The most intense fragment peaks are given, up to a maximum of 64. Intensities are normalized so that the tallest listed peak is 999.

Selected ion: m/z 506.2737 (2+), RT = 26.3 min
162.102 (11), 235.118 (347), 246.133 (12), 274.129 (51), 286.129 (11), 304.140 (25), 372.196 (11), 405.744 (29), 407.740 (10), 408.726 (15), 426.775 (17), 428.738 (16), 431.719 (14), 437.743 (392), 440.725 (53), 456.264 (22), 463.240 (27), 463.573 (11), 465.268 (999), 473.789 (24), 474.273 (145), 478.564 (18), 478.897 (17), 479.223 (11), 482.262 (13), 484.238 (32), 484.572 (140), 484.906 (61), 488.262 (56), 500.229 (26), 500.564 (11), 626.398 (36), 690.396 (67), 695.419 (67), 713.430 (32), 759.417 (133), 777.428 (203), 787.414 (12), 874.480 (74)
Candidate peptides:
#1 HPSIM[+15.9949]RAAL 99%
Monoisotopic mass: 1010.5331 Da
Precursor mass error: -0.3 ppm
Explained intensity: 50%
Bonds covered: 4 of 8
Protein's organism: Homo sapiens
Neutral mass: 1010.533 Da
Interpreted peaks:
235.118: b2
304.140: b3-H2O
405.744: y8-CH4SO 2+
428.738: y8-H2O 2+
431.719: b8-H2O 2+
437.743: y8 2+
440.725: b8 2+
474.273: precursor-CH4SO 2+
488.262: internal IM[+15.9949]RA
626.398: y6-CH4SO
690.396: y6
713.430: y7-CH4SO
759.417: y7-H2O
777.428: y7
874.480: y8

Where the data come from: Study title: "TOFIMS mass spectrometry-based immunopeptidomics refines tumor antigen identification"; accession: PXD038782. Species: Homo sapiens. Sample details: extract: HLA ligand immunoaffinity purification; method: Orbitrap Fusion Lumos DDA. The experiment did not involve protease digestion of the sample. Peptides were fragmented with CID.